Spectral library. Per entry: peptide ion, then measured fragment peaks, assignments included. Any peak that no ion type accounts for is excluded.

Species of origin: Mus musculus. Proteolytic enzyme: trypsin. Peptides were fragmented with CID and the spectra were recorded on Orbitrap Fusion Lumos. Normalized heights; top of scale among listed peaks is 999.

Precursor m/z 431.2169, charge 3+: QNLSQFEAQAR
246.155 118 y2
361.184 314 y6^2
374.214 361 y3
445.251 999 y4
571.283 678 b5
574.294 493 y5
718.351 262 b6
721.362 141 y6
Confidence: 0.99

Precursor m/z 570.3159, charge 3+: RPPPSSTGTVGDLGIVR
274.188 58 y2
387.271 80 y3
441.226 59 b9^2
444.293 242 y4
481.756 452 b10-18^2
490.761 535 b10^2
519.272 195 b11^2
557.376 54 y5
564.312 999 precursor-18^3
576.785 57 b12^2
624.323 62 b13-18^2
633.328 387 b13^2
661.838 175 b14^2
672.404 113 y6
718.380 139 b15^2
729.425 559 y7
767.914 110 b16^2
881.448 44 b9
Confidence: 0.98